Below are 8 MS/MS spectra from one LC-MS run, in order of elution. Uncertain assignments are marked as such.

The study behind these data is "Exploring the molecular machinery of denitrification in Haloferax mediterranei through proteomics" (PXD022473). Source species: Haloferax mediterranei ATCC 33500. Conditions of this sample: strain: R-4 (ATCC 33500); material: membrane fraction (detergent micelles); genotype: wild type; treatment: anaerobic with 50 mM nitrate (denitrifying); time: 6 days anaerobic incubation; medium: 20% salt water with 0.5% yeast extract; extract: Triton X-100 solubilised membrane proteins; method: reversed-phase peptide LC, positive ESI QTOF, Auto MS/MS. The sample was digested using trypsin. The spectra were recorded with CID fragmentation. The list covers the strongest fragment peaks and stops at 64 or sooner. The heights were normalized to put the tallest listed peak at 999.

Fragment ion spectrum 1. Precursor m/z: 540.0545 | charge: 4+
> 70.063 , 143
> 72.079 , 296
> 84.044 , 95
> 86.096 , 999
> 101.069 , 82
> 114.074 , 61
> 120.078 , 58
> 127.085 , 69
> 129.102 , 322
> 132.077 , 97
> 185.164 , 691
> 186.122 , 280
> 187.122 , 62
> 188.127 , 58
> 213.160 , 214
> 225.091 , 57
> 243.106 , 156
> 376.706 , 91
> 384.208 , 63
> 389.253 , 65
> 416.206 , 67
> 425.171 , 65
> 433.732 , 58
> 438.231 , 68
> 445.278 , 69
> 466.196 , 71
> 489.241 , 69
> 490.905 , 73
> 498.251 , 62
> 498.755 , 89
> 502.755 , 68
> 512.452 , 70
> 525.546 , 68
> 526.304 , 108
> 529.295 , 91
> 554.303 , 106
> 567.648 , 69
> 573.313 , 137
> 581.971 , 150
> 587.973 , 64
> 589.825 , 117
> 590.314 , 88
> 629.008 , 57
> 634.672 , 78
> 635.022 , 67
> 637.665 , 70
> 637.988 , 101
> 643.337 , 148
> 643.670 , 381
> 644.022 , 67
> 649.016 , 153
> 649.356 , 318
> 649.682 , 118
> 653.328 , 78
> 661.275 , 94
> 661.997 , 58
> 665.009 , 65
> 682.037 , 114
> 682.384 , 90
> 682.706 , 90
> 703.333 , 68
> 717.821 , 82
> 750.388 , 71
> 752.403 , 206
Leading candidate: LVGK(carb)PAKNQAIQNPEHTIR
Confidence in the match: 20%
Other candidates: LVGKPAK(carb)NQAIQNPEHTIR, probability 15%
Matched peaks under the best match: imm. L/I = 86.10; a2 = 185.16; y17^3 13C = 649.36; imm. V = 72.08; y3-18^2 = 186.12; b2 = 213.16; y6 = 752.40; y17^3 = 649.02; imm. P = 70.06; y10^2 = 589.83; y18^3 = 682.04; y4 = 526.30; y9^2 = 554.30; imm. E-18 = 84.04; y6^2 = 376.71; b16^3 = 590.31; imm. Q = 101.07; y8-17^2 = 489.24; y3 = 389.25; y7^2 = 433.73

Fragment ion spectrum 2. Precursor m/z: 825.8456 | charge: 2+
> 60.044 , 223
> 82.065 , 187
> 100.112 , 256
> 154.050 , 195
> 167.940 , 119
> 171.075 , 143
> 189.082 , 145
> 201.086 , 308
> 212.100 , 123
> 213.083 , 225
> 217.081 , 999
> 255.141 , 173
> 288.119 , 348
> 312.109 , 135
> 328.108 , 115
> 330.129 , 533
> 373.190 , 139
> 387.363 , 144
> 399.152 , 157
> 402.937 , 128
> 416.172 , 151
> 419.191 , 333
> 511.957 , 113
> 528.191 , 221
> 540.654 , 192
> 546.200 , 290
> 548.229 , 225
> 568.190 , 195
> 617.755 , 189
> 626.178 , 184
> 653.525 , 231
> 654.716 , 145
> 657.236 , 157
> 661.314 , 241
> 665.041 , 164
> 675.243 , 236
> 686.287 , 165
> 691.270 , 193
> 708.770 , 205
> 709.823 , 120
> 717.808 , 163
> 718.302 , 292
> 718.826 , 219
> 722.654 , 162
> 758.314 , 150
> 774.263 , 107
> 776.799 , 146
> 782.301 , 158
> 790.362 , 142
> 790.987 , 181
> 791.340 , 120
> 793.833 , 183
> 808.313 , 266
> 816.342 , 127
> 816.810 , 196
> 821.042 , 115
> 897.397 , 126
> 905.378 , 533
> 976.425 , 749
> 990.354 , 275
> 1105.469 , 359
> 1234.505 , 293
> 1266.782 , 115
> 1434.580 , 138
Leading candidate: SEAEEEADELES(fo)ER
Confidence in the match: 85%
Other candidates: n/a
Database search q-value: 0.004; From protein: ATP synthase subunit H (atpH, I3R1C5); Location: 44-57
Matched peaks: b2 = 217.08; y8 = 976.43; internal EAE = 330.13; y7 = 905.38; y9 = 1105.47; b3 = 288.12; y3 = 419.19; internal EA = 201.09; y10 = 1234.51; b5 = 546.20; b9 = 990.35; y5 = 661.31; b6 = 675.24; y4 = 548.23; a1 = 60.04; b5-18 = 528.19; y10^2 = 617.76; y12^2 = 717.81; b6-18 = 657.24; b4-18 = 399.15; y6 = 790.36; y12 = 1434.58

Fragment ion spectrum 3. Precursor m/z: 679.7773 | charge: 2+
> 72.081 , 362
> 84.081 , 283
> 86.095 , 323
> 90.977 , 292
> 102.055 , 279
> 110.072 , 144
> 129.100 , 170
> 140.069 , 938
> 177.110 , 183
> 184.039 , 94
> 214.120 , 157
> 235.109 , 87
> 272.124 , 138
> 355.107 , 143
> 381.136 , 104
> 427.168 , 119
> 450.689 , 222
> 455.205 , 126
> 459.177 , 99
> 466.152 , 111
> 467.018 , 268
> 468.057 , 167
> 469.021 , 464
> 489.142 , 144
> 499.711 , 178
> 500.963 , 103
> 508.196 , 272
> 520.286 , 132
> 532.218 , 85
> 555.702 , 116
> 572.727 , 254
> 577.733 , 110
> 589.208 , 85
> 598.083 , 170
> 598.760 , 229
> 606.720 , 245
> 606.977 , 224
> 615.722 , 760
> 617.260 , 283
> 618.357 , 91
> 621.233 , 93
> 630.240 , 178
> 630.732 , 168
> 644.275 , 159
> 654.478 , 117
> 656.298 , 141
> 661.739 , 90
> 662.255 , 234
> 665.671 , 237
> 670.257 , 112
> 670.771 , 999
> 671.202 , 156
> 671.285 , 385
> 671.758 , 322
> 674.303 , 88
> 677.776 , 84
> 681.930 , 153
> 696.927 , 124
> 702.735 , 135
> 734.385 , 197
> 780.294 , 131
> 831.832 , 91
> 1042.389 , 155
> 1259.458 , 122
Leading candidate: no reliable match

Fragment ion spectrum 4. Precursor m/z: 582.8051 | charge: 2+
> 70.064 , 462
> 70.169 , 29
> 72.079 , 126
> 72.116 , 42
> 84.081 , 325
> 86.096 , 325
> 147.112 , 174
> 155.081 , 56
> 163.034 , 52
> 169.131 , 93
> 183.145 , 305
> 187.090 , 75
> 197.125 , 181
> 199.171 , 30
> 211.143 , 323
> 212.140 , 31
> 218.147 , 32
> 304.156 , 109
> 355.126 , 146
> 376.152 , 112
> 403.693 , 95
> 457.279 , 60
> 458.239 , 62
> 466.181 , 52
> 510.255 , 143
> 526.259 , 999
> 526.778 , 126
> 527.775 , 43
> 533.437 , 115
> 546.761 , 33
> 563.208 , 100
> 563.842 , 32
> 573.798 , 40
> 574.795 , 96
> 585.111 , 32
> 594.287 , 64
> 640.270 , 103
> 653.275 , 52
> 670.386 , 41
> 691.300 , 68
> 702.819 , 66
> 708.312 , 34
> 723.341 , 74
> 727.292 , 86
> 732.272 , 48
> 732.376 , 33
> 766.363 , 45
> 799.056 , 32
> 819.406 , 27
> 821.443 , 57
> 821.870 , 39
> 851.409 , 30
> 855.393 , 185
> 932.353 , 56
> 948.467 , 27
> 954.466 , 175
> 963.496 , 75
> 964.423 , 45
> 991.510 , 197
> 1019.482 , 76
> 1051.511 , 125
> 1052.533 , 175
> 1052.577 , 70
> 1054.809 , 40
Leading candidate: IPVFNPEQAK and a sodium ion in place of a proton (+21.982 Da), position not fixed by the fragments
Confidence in the match: 90%
Other candidates: n/a
From protein: Nitrous-oxide reductase (nosZ, I3R9L6); Location: 135-144
Matched peaks: y9^2 = 526.26; imm. P = 70.06; imm. K-17 = 84.08; imm. L/I = 86.10; b2 = 211.14; y7 = 855.39; y8 = 954.47; y1 = 147.11; imm. V = 72.08; y9 = 1051.51; y6-17 = 691.30; y5 = 594.29; internal PVFN = 458.24; b4 = 457.28; prec-18^2 = 573.80; y2 = 218.15; b7 = 819.41

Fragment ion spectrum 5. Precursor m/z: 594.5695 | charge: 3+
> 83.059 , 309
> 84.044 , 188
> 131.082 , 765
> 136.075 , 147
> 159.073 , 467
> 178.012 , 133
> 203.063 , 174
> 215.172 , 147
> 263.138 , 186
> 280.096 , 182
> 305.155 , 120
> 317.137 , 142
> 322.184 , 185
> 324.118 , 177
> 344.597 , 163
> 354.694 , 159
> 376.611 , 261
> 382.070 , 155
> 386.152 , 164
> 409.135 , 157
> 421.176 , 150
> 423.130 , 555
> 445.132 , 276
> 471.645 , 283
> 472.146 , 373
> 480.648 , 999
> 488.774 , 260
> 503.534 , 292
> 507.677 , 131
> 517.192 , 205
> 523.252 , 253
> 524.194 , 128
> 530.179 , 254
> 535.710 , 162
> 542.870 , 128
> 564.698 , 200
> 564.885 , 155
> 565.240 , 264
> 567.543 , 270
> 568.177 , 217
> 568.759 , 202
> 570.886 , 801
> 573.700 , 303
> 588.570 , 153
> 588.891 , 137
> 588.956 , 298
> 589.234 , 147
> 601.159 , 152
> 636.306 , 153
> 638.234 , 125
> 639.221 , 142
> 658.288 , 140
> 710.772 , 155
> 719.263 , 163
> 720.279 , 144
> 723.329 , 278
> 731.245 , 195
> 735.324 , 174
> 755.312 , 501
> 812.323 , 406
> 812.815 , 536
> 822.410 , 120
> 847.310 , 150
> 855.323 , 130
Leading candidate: ASDAFEGEDVSANEFR and a calcium ion in place of two protons (+37.947 Da), position not fixed by the fragments
Confidence in the match: 40%
Other candidates: n/a
Matched peaks: y15^3 = 570.89; a2 = 131.08; b2 = 159.07; y14^2 = 812.32; y13^3 = 503.53; y6 = 723.33; imm. E-18 = 84.04; y2 = 322.18; y12-17^2 = 710.77; prec-18^3 = 588.57; y5 = 636.31; y15-17^2 = 847.31; prec-17^3 = 588.89; y7 = 822.41; y2-17 = 305.16

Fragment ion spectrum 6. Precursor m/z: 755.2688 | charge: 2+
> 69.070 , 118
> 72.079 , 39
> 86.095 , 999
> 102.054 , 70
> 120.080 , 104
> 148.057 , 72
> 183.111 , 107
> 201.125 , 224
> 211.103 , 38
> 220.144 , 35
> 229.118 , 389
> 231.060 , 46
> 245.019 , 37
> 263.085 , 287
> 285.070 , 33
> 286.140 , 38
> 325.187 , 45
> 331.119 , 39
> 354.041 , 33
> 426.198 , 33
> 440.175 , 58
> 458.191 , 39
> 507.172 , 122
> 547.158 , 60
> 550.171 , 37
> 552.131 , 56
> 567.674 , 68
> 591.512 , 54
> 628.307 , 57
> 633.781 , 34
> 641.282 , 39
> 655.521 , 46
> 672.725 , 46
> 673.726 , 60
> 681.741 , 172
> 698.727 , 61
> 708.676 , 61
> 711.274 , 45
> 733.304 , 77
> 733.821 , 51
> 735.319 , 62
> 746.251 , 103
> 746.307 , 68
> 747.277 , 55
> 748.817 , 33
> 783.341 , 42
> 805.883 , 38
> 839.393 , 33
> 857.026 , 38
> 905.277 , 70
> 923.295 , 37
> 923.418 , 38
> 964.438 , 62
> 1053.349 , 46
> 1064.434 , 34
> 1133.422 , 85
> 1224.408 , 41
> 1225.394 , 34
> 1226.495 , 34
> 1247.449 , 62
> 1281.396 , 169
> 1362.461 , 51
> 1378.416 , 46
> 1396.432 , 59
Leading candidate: IDGGDFDDQFDDE and a sodium ion in place of a proton (+21.982 Da), position not fixed by the fragments
Confidence in the match: 90%
Other candidates: n/a
From protein: Large ribosomal subunit protein uL11 (rplK, I3R886); Location: 147-159
Matched peaks: imm. L/I = 86.10; b2 = 229.12; y2 = 263.09; a2 = 201.13; y11 = 1281.40; y4-18 = 507.17; imm. F = 120.08; prec-18^2 = 746.25; imm. E = 102.05; y7 = 905.28; b11 = 1247.45; y12 = 1396.43; b5-18 = 440.18; b12 = 1362.46; y12-18 = 1378.42; internal DD = 231.06; y10 = 1224.41; b5 = 458.19; b3 = 286.14

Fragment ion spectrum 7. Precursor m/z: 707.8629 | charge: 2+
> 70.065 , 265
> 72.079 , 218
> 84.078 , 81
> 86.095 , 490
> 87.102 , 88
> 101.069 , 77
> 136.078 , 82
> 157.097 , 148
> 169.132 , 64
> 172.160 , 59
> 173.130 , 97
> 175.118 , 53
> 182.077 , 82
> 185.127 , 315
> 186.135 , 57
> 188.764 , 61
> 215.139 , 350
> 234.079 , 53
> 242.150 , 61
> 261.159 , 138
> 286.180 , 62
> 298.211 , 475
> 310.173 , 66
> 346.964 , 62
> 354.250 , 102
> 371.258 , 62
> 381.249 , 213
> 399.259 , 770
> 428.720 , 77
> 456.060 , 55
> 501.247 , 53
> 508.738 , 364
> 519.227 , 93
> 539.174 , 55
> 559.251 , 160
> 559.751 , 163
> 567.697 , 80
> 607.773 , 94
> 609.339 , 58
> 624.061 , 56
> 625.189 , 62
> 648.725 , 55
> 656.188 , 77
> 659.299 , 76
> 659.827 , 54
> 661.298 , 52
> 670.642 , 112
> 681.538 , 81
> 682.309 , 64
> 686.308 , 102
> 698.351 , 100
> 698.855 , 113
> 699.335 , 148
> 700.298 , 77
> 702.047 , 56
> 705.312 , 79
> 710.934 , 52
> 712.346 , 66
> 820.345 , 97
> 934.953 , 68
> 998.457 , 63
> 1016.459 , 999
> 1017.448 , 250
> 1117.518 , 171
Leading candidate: LALTPVDADAAS(fo)SR
Confidence in the match: 20%
Other candidates: LALTPVDADAASS(fo)R, probability 20%
Matched peaks under the best match: y10 = 1016.46; b4 = 399.26; imm. L/I = 86.10; b3 = 298.21; y10^2 = 508.74; internal LT = 215.14; b2 = 185.13; imm. P = 70.07; imm. V = 72.08; b4-18 = 381.25; y11 = 1117.52; y11^2 13C = 559.75; y11^2 = 559.25; prec-18^2 = 698.86; y8 = 820.35; y7 = 705.31; y10-18 = 998.46; y5-18 = 501.25; y1 = 175.12

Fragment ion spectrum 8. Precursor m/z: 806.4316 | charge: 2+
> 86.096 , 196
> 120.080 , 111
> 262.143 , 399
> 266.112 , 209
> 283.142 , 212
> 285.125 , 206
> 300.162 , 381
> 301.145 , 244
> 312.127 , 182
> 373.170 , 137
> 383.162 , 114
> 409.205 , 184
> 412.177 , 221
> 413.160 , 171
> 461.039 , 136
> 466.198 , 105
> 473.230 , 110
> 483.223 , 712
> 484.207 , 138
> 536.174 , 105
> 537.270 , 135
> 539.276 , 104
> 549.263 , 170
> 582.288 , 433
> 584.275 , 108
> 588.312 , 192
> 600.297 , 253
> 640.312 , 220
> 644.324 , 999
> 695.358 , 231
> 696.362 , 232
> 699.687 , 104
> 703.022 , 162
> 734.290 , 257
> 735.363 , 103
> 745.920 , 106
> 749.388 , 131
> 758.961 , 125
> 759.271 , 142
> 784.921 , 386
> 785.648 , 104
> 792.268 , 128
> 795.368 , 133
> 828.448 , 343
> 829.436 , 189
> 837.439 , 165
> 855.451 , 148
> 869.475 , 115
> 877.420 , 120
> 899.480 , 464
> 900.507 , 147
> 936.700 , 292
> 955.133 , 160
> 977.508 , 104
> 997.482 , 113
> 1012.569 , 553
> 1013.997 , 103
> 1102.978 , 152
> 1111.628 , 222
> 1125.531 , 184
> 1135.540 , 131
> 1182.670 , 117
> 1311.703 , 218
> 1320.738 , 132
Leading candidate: EK(carb)EAVLAALGPVEDK
Confidence in the match: 85%
Other candidates: (carb)-EKEAVLAALGPVEDK, probability 5%
From protein: Methyltransferase domain-containing protein (C439_06805, M0J3F6); Location: 35-49
Matched peaks under the best match: y6 = 644.32; b4-18 = 483.22; y10 = 1012.57; y9 = 899.48; b5-18 = 582.29; y2 = 262.14; y8 = 828.45; b5 = 600.30; b2 = 301.15; b6-17 = 696.36; y11 = 1111.63; b3-18 = 412.18; y13 = 1311.70; b2-18 = 283.14; imm. L/I = 86.10; b3-17 = 413.16; b8-18 = 837.44; b8 = 855.45; b4-17 = 484.21; y3-18 = 373.17; y12 = 1182.67; y4-17 = 473.23